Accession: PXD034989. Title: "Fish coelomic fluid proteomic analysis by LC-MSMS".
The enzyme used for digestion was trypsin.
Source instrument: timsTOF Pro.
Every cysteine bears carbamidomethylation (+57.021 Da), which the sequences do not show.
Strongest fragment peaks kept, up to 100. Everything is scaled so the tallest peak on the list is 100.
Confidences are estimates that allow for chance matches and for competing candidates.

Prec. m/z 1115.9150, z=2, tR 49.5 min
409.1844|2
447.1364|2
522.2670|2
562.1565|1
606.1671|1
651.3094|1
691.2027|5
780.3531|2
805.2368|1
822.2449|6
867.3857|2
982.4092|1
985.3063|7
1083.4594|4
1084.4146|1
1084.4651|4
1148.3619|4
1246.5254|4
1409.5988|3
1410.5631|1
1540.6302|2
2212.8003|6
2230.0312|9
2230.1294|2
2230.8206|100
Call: SEDDDEMYYTDSEEIM(ox)SR
Confidence in the match: firm
PTMs: oxidation on M16
Monoisotopic mass: 2229.8202 Da
Error: -2.1 ppm
Bond coverage: 12 of 17
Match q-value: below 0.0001
Precursor neutral mass: 2229.815 Da
Order not shown by the fragments: S1-D4, M16-R18
Ions assigned: 2230.82 (p); 985.31 (b8); 822.24 (b7); 691.20 (b6); 1084.47 (y9 iso1); 1083.46 (y9); 1148.36 (b9); 1246.53 (y10); 1409.60 (y11); 409.18 (y3); 780.35 (y6); 1540.63 (y12); 867.39 (y7); 522.27 (y4); 447.14 (b4); 651.31 (y5); 562.16 (b5); 982.41 (y8)